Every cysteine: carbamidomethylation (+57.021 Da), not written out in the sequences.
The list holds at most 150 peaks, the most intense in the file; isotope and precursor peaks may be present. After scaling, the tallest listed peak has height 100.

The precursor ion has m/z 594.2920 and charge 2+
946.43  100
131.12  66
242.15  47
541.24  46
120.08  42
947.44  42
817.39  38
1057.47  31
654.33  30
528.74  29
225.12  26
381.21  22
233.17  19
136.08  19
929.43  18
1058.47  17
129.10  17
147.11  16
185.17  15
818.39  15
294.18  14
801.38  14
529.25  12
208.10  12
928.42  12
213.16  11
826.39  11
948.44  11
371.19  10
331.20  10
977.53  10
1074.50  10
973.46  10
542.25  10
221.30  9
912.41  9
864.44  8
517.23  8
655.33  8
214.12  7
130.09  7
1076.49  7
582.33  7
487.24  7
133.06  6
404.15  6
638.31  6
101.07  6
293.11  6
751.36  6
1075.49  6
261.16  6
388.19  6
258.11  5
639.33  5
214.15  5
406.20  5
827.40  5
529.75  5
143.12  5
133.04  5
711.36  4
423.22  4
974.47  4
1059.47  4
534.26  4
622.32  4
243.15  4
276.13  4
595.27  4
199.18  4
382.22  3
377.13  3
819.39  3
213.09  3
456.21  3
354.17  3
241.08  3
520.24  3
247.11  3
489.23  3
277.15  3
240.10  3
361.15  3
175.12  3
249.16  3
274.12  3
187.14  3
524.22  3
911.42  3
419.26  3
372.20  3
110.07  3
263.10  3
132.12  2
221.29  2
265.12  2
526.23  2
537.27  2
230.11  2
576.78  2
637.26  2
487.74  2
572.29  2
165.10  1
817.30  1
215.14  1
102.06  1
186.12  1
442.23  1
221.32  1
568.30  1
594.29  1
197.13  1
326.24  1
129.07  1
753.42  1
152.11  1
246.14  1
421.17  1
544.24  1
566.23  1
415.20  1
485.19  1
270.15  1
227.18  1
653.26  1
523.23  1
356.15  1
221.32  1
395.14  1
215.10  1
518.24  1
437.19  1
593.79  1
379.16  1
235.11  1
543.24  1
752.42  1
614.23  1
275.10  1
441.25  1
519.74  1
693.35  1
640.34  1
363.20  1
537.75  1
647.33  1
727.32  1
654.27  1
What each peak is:
- 147.11: y1
- 294.18: y2
- 381.21: y3
- 541.24: y4
- 654.33: y5
- 817.39: y6
- 946.43: y7
- 1074.50: y8
- 537.75: y8 2+
- 242.15: b2
- 371.19: b3
- 534.26: b4
- 647.33: b5
- 129.10: y1-H2O
- 130.09: y1-NH3
- 277.15: y2-NH3
- 363.20: y3-H2O
- 523.23: y4-H2O
- 524.22: y4-NH3
- 928.42: y7-H2O
- 1057.47: y8-NH3
- 528.74: y8-H2O 2+
- 225.12: b2-NH3
- 354.17: b3-NH3
- 517.23: b4-NH3
- 214.15: a2
- 594.29: parent 2+
- 230.11: int(QE-CO)
- 235.11: int(SF)
- 240.10: int(QE-H2O)
- 258.11: int(QE)
- 265.12: int(EY-CO)
- 274.12: int(LC)
- 275.10: int(EY-H2O)
- 293.11: int(EY)
- 361.15: int(LCS)
- 377.13: int(CSF-H2O)
- 388.19: int(EYL-H2O)
- 395.14: int(CSF)
- 406.20: int(EYL)
- 421.17: int(QEY)
- 437.19: int(YLC)
- 566.23: int(EYLC)
- 101.07: imm Q
- 102.06: imm E
- 120.08: imm F
- 133.04: imm C(cam)
- 136.08: imm Y
- 243.15: b2 M+1
- 372.20: b3 M+1
- 382.22: y3 M+1
- 518.24: b4-NH3 M+1
- 529.25: y8-H2O 2+ M+1
- 529.75: y8-H2O 2+ M+2
- 542.25: y4 M+1
- 655.33: y5 M+1
- 818.39: y6 M+1
- 819.39: y6 M+2
- 947.44: y7 M+1
- 948.44: y7 M+2
- 1058.47: y8-NH3 M+1
- 1059.47: y8-NH3 M+2
- 1075.49: y8 M+1
- 1076.49: y8 M+2
Top candidate: LQEYLCSFK
Estimated probability: 99%
Alternatives: none in contention
Modified residues: only the fixed ones
Error: +0.2 ppm
Matched intensity: 65%
Bond coverage: 8 of 8

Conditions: The sample originates from Homo sapiens. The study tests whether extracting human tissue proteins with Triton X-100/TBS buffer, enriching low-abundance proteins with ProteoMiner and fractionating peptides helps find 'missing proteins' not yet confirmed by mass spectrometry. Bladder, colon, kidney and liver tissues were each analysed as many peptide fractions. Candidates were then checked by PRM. The sample: material: bladder tissue; method: LC-MS/MS, Q Exactive HF. Peptides were produced with trypsin as the protease. Fragmented by HCD.